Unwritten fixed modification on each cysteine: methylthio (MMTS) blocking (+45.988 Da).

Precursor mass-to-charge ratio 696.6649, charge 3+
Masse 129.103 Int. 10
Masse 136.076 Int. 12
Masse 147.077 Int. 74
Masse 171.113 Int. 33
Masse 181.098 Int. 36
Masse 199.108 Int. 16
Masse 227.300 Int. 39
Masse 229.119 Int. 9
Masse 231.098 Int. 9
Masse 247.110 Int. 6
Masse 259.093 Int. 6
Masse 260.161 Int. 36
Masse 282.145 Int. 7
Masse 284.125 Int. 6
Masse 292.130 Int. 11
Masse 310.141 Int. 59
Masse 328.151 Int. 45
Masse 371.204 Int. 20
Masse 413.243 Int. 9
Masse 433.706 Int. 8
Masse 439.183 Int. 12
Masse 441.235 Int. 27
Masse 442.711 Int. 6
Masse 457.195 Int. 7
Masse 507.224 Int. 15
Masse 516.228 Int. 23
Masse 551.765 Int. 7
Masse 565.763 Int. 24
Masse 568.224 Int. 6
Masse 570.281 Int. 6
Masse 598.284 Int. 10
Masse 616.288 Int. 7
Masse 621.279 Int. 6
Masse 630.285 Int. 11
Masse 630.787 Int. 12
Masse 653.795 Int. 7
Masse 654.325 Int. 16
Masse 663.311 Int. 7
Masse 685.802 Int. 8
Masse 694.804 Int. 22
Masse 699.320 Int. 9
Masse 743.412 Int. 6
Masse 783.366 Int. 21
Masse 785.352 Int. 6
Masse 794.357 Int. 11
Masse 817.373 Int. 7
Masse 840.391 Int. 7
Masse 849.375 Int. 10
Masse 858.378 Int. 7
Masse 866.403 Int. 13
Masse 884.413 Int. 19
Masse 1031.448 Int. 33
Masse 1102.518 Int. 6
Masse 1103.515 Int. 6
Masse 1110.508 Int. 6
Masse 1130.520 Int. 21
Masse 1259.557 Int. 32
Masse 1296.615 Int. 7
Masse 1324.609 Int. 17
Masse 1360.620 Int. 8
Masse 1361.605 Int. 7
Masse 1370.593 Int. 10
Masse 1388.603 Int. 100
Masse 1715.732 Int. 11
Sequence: VDRPADETM[Oxidation]VEEPTEIIGA (confidence 99%)
Modifications: oxidation on M9
Precursor error: +0.0 ppm
Bond coverage: 11 of 18
Precursor neutral mass: 2086.973 Da
Order not fixed by the main ion series: V1-R3, P4-D6, P13-E15, G18-A19
Assigned peaks:
mz,ion
1388.603,b12
147.077,y2
310.141,internal-EPT-H2O
328.151,internal-EPT
181.098,internal-PT-H2O
260.161,y3
1031.448,b9
171.113,internal-IG
1259.557,b11
441.235,internal-PTEI
565.763,b10++
516.228,b9++
694.804,b12++
1130.520,b10
783.366,b7
371.204,b3
884.413,b8
1324.609,b12-CH4SO
199.108,internal-PT
654.325,b6
507.224,b9-H2O++
866.403,b8-H2O
630.787,b11++ 13C
1715.732,b15
630.285,b11++
1370.593,b12-H2O
849.375,b15-H2O++
229.119,internal-VE
413.243,internal-EIIG
231.098,internal-ET
685.802,b12-H2O++
433.706,b8-H2O++
457.195,internal-EEPT
858.378,b15++
259.093,internal-EE
621.279,b11-H2O++
1103.515,a10 13C
1102.518,a10
247.110,internal-M[Oxidation]V
442.711,b8++
284.125,internal-PAD

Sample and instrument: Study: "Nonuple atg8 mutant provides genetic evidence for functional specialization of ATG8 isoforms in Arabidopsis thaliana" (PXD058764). The biological source of the sample is Arabidopsis thaliana. Recorded for this sample: strain: Col-0; material: seedlings, 7-day-old; extract: streptavidin pull-down of biotinylated proteins, on-bead trypsin digest. The enzyme used for digestion was trypsin. MS/MS on Orbitrap Exploris 480, fragmentation by HCD.